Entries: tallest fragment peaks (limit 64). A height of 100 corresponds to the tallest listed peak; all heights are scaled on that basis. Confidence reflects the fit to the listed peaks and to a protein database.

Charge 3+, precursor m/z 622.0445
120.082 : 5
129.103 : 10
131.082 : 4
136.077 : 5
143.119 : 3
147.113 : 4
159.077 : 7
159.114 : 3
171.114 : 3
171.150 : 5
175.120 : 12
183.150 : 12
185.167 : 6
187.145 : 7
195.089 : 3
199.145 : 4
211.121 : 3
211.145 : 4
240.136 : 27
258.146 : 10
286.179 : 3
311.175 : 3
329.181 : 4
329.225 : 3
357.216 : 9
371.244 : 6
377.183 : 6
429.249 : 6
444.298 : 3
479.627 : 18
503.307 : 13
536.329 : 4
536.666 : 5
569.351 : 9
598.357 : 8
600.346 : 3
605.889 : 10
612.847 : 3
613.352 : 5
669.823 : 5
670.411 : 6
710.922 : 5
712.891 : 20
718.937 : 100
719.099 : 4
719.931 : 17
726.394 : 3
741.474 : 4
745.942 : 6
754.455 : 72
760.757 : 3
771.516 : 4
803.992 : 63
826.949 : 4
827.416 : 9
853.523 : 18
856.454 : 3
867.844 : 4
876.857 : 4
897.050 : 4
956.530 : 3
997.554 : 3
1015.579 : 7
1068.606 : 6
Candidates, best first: {"ASVVAPEKVIESPLLRR": "99%"}
Formula: C83H146N24O24; Calculated mass: 1863.0942 Da; Mass error: +9.4 ppm; Intensity explained: 64%; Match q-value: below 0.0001; Order taken from the database: K8-E11, S12-R16
Peak identities: 718.937 [y12^2], 754.455 [y13^2], 803.992 [y14^2], 240.136 [b3-H2O], 853.523 [y15^2], 175.120 [y1], 183.150 [int(PL-CO)], 258.146 [b3], 605.889 [y10^2], 357.216 [b4], 569.351 [y15^3], 159.077 [b2], 371.244 [y6^2], 670.411 [y11^2], 745.942 [y13-NH3^2], 171.150 [int(VV-CO)], 536.666 [y14^3 M+1], 211.145 [int(PL)], 741.474 [y6], 199.145 [int(VV)], 131.082 [a2], 536.329 [y14^3], 897.050 [y16^2], 286.179 [int(SVV)], 143.119 [int(VA-CO)], 171.114 [int(VA)]
Likely co-fragmented peptide: ARDELTLGVLR (2+, m/z 621.87): 444.298 [y4], 771.516 [y7], 856.454 [b8], 1015.579 [y9], 1068.606 [b10]

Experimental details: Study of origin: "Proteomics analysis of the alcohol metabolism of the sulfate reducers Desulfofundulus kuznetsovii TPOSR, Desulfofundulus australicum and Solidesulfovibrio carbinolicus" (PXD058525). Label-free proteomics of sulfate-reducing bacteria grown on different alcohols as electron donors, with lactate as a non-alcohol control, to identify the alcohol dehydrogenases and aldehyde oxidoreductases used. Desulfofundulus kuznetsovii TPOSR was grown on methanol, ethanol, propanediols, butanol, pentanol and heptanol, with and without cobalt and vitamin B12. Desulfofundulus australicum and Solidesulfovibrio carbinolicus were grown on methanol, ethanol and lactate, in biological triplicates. Sample details: material: cells; genotype: wild type; treatment: electron donor: ethanol; dose: 20 mM; medium: sulfate basal medium with cobalt and vitamin B12; time: mid-exponential phase. The digesting enzyme was trypsin. Setup: Orbitrap Exploris 480, HCD.